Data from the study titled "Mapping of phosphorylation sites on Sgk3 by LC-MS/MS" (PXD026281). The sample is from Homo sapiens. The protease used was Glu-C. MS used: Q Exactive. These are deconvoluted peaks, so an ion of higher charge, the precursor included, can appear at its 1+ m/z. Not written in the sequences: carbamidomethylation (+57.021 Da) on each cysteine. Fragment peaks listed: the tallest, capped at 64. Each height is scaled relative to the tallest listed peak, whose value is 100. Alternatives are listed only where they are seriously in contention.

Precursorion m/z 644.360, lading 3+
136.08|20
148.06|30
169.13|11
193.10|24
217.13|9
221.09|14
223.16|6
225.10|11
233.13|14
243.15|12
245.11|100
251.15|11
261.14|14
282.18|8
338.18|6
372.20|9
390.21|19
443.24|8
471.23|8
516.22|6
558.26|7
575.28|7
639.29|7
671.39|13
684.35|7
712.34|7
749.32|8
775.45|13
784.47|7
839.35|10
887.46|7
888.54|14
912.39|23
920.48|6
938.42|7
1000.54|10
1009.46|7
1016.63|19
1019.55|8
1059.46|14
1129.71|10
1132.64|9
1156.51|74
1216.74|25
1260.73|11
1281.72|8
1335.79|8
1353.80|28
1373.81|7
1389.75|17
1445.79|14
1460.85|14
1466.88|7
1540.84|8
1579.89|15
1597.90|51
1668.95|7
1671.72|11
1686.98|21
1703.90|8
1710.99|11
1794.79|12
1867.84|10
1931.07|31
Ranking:
1. GYLHSIKIVYRDLKPE, probability 0.99
Calculated monoisotopic mass: 1930.0676 Da; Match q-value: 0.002; Protein's organism: Homo sapiens; Precursor neutral mass: 1930.058 Da; Residues the ladder does not order: G1-Y2, Y10-D12, L13-K14
Fragment annotation: y1 at 148.06, y2 at 245.11, y7 at 920.48, y8 at 1019.55, y9 at 1132.64, y10 at 1260.73, y11 at 1373.81, y12 at 1460.85, y13 at 1597.90, y14 at 1710.99, b2 at 221.09, b4 at 471.23, b5 at 558.26, b12 at 1445.79, b14 at 1686.98, y13-H2O at 1579.89, b14-H2O at 1668.95, a2 at 193.10, a4 at 443.24, p at 1931.07, internal LH-CO at 223.16, internal HS at 225.10, internal LH at 251.15, internal LHS at 338.18, Imm-Y at 136.08